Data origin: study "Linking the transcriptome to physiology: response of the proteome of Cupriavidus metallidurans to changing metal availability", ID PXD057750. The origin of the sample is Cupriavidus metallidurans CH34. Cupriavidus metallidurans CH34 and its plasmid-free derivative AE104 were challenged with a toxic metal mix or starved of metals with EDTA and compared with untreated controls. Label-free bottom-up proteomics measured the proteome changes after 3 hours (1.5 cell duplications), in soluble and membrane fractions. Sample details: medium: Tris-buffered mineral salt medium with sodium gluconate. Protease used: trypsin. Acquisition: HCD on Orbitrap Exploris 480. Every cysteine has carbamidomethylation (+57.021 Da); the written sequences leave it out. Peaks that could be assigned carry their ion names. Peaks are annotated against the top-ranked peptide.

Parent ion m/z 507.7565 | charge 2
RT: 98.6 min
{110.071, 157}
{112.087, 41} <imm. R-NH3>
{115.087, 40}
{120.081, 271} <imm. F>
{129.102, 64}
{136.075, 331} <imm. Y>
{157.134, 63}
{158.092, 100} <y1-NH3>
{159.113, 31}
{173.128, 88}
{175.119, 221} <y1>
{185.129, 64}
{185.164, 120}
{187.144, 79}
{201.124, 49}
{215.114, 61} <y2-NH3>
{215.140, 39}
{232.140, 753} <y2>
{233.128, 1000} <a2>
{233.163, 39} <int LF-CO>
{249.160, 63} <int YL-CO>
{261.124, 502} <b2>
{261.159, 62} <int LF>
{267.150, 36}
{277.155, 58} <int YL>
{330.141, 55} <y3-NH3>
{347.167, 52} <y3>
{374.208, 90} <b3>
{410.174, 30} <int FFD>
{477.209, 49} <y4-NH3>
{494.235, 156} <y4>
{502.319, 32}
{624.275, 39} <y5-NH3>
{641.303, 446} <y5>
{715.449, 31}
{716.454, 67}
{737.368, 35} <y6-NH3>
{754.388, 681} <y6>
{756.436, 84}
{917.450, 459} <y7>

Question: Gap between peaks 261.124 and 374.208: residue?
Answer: Gap: 113.084 | Match: leucine or isoleucine (L/I) | Residue mass: 113.084

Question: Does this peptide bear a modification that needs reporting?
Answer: No, nothing to report.

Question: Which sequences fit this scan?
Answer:
1. PYLFFDGR [0.99]

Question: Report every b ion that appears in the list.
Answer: b2 and b3.

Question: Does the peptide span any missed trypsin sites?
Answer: No site was missed.

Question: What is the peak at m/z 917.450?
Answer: The peak at m/z 917.450 is y7: the last 7 residues (YLFFDGR), charge 1+.